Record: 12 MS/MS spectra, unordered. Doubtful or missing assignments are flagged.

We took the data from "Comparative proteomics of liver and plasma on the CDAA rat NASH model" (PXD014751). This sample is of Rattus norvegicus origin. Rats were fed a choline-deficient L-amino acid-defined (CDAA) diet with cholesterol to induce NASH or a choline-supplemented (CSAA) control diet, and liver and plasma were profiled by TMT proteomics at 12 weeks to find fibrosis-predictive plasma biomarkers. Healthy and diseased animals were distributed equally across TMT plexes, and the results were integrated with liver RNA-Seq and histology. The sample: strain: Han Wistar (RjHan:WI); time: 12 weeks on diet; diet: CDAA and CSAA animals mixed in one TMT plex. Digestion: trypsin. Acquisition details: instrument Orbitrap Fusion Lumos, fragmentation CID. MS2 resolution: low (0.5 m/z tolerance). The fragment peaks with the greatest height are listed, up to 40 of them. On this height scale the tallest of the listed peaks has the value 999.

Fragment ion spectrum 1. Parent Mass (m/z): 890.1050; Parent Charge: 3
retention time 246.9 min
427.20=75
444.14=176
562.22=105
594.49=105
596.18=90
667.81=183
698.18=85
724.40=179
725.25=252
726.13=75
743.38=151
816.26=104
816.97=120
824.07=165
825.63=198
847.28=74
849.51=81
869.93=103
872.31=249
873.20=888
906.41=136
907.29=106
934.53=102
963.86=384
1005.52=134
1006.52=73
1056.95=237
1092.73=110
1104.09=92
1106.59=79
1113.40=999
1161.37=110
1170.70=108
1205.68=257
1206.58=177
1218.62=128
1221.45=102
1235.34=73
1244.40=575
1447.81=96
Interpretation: [+229.1629]-TLSSSTQASIEIDSLYEGIDFY (confidence 90%)
Order not fixed by the main ion series: T1-Q7, E17-G18
Peak identities:
444.14 y3
667.81 b11²⁺
724.40 b12²⁺
725.25 y6-H2O
726.13 y6-H2O M+1
743.38 y6
825.63 b14²⁺
873.20 b15-H2O²⁺
906.41 y7
934.53 b7
963.86 b16²⁺
1005.52 b8
1006.52 b8 M+1
1056.95 b18²⁺
1092.73 b9
1104.09 b19-H2O²⁺ or y20-H2O²⁺
1106.59 y9
1113.40 b19²⁺
1170.70 b20²⁺
1205.68 b10
1206.58 b10 M+1
1221.45 y10
1235.34 b21-H2O²⁺
1244.40 b21²⁺
1447.81 b12

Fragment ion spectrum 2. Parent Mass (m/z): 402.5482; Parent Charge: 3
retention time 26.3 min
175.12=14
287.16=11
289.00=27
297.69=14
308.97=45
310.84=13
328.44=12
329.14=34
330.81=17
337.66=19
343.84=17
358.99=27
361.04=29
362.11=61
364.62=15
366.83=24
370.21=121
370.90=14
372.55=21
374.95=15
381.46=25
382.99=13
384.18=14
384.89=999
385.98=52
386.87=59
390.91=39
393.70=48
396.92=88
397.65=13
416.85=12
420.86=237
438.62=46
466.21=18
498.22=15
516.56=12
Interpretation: [+229.1629]-VHQNHGER (confidence 75%); else something else (confidence 25%)
Peak identities:
329.14 b1
361.04 y3
396.92 prec-H2O³⁺

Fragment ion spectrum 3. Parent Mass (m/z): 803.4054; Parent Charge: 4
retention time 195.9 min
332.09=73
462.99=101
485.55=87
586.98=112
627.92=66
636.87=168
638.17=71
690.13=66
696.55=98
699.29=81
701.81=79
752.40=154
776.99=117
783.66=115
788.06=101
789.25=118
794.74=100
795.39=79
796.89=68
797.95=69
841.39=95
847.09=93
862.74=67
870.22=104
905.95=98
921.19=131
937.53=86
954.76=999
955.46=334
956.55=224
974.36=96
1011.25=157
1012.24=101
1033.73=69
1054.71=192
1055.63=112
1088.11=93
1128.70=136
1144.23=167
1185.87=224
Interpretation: [+229.1629]-GPTSVGLDFSLPGMEHVYGIPEHADSLR (confidence 90%)
Order not fixed by the main ion series: G1-L7, G13-M14, E15-I20, P21-R28
Peak identities:
462.99 y8²⁺
636.87 y17³⁺
752.40 y20³⁺
794.74 b14²⁺
841.39 b7
905.95 y16²⁺
954.76 y17²⁺
1011.25 y18²⁺
1054.71 y19²⁺
1144.23 b20²⁺
1185.87 y21²⁺

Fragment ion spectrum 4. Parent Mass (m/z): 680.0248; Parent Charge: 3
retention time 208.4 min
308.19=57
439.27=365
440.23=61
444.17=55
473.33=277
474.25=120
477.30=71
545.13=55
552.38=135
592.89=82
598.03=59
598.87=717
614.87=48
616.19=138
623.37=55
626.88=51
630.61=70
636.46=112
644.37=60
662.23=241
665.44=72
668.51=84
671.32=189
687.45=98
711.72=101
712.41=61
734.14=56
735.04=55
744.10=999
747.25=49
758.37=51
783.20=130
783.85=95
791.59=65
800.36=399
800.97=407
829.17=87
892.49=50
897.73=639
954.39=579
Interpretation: [+229.1629]-ISQAEEDDQQLLGHLL (confidence 90%)
Order not fixed by the main ion series: I1-E5, E6-Q9
Peak identities:
439.27 y4
440.23 y4 M+1
552.38 y5
623.37 b9²⁺
665.44 y6
687.45 b10²⁺
744.10 b11²⁺
758.37 b5
791.59 b12-H2O²⁺
800.36 b12²⁺
829.17 b13²⁺
897.73 b14²⁺
954.39 b15²⁺

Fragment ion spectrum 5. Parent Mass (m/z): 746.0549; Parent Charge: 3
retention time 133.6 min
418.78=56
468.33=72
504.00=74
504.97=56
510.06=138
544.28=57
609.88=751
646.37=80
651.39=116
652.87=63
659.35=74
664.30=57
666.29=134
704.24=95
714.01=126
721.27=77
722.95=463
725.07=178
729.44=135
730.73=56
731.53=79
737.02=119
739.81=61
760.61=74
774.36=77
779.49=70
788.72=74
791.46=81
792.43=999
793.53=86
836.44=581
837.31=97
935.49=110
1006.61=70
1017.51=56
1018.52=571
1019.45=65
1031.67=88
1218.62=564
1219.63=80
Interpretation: [+229.1629]-YLGTQPEPDAVGLD[-18.0106]SGHIR (confidence 45%); else [+229.1629]-YLGTQPEPDAVGLDS[-18.0106]GHIR (confidence 40%); else something else (confidence 15%)
The fragments leave the site open.
Peak identities, assuming the first:
418.78 y8²⁺
468.33 y9²⁺
504.00 y10²⁺
510.06 b7²⁺
609.88 y12²⁺
646.37 b4-H2O
651.39 b10²⁺
664.30 b4
666.29 y6
714.01 y14-H2O²⁺
722.95 y14²⁺
729.44 b12²⁺
774.36 b5-H2O
779.49 y7
792.43 b5
793.53 b5 M+1
836.44 y8
935.49 y9
1006.61 y10
1018.52 b7
1019.45 b7 M+1
1031.67 b18²⁺
1218.62 y12
1219.63 y12 M+1

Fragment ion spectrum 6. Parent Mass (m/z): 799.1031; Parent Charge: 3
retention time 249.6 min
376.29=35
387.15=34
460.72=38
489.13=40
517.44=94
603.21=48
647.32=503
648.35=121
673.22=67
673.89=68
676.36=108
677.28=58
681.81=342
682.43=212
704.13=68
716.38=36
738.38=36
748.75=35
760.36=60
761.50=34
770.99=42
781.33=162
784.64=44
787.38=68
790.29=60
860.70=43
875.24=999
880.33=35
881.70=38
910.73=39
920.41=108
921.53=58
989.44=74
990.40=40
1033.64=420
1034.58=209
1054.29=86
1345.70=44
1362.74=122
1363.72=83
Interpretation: [+229.1629]-YIGLPFIPYLDNLPNFNR (confidence 90%)
Order not fixed by the main ion series: Y1-L4, P5-F6, P8-L10, D11-N12, P14-F16, N17-R18
Peak identities:
517.44 b7²⁺
647.32 y5
648.35 y5 M+1
676.36 b4
677.28 b4 M+1
681.81 y11²⁺
704.13 b10²⁺
738.38 y12²⁺
760.36 y6
860.70 y14²⁺
875.24 b13²⁺
920.41 b6
921.53 b6 M+1
989.44 y8
990.40 y8 M+1
1033.64 b7
1034.58 b7 M+1
1054.29 b16²⁺
1345.70 y11-NH3
1362.74 y11
1363.72 y11 M+1

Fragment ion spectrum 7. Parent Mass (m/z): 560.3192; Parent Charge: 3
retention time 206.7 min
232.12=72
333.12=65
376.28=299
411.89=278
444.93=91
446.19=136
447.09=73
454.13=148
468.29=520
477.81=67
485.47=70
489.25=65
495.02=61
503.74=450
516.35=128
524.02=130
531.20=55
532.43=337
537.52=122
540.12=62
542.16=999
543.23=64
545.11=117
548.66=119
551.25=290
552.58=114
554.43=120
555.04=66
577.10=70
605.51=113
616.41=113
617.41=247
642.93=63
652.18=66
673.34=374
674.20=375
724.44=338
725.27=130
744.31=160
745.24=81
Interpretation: [+229.1629]-YAFNPLAGGLLTGR (confidence 99%)
Order not fixed by the main ion series: Y1-N4, P5-L6, G9-L10, G13-R14
Peak identities:
232.12 y2
333.12 y3
446.19 y4
468.29 b6²⁺
477.81 y10²⁺
503.74 b7²⁺
532.43 b8²⁺
554.43 prec-H2O³⁺
616.41 y6
617.41 b10²⁺
673.34 y7
674.20 b11²⁺
724.44 b12²⁺
744.31 y8
745.24 y8 M+1

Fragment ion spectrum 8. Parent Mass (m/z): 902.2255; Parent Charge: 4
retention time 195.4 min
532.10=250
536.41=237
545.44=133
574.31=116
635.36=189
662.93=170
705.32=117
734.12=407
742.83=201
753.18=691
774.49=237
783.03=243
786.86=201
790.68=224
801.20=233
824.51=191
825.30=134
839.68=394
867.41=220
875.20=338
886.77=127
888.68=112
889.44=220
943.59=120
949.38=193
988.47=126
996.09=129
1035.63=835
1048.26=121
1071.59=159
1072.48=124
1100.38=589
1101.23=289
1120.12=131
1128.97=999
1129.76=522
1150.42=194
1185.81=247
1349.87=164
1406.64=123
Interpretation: [+229.1629]-C[+57.0215]LAAEDVTFIGPDTHAIQAMGDK[+229.1629]IESK[+229.1629] as its M+1 isotope (confidence 98%)
Order not fixed by the main ion series: C1-A3, A4-E5, P12-T14, A16-I17, Q18-D22, I24-K27
Peak identities:
532.10 y5²⁺
545.44 b8²⁺
574.31 b3
705.32 y4
734.12 y16³⁺
753.18 y17³⁺
774.49 b5
783.03 y10²⁺
790.68 y18³⁺
839.68 y19³⁺ or y11²⁺
875.20 y12²⁺
889.44 b6
943.59 y13²⁺
988.47 b7
1100.38 y16²⁺
1128.97 y17²⁺
1349.87 b10 or y21-H2O²⁺
1406.64 b11

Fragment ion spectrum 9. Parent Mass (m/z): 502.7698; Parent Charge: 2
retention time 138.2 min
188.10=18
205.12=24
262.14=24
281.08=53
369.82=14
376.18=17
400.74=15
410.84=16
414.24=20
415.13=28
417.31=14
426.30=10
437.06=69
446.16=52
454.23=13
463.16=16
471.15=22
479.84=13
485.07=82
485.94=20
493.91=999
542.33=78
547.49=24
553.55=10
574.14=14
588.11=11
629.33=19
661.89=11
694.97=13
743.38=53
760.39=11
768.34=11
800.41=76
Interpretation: [+229.1629]-LAQSNGW (confidence 99%)
Order not fixed by the main ion series: L1-Q3
Peak identities:
205.12 y1
262.14 y2
376.18 y3
446.16 y4-NH3
493.91 prec-H2O²⁺
542.33 b3
743.38 b5
800.41 b6

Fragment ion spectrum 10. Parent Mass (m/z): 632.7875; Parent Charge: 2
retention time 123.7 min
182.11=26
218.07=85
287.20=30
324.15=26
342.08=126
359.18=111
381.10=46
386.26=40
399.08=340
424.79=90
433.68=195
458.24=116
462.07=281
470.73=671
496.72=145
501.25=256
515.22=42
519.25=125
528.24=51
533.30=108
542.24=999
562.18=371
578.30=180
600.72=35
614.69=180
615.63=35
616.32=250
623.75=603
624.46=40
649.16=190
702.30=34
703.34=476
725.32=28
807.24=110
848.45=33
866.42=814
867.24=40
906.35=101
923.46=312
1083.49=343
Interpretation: [+229.1629]-EVGTSYGC[+57.0215]Y (confidence 99%)
Order not fixed by the main ion series: none
Peak identities:
182.11 y1
324.15 y2-H2O
342.08 y2
359.18 b1
381.10 y3-H2O
399.08 y3
458.24 b2
515.22 b3
562.18 y4
616.32 b4
623.75 prec-H2O²⁺
649.16 y5
703.34 b5
807.24 y7
848.45 b6-H2O
866.42 b6
867.24 b6 M+1
906.35 y8
923.46 b7
1083.49 b8

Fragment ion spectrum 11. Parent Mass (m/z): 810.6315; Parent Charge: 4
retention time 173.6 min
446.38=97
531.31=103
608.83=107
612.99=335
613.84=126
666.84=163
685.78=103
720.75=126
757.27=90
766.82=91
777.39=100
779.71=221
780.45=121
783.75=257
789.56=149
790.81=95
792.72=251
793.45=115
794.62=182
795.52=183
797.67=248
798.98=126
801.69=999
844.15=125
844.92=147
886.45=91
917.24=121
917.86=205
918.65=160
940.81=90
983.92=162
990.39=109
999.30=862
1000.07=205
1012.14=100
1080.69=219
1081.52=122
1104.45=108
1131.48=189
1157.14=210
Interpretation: [+229.1629]-VGDFNESTYYM[+15.9949]EGNLGHPVFQTQFGR as its M+1 isotope (confidence 75%); else something else (confidence 25%)
Peak identities:
608.83 y10²⁺
779.71 y14²⁺
844.15 y15²⁺
917.86 y16²⁺ or b14-H2O²⁺
983.92 b15²⁺
999.30 y17²⁺
1012.14 b16²⁺
1080.69 y18²⁺ or b17²⁺
1131.48 y19²⁺

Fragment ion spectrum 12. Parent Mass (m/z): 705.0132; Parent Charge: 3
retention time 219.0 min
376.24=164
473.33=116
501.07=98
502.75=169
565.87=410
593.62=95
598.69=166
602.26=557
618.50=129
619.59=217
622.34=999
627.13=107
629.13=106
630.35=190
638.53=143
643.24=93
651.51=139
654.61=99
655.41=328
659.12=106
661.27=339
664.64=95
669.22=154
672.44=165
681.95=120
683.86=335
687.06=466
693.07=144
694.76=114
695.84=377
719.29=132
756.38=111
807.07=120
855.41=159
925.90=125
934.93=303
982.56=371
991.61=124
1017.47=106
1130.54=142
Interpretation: [+229.1629]-AVEFQEAQAYADDNSLL (confidence 60%); else something else (confidence 40%)
Peak identities:
602.26 b9²⁺
683.86 b10²⁺
719.29 b11²⁺
925.90 b15-H2O²⁺
934.93 b15²⁺
982.56 b16-H2O²⁺
991.61 b16²⁺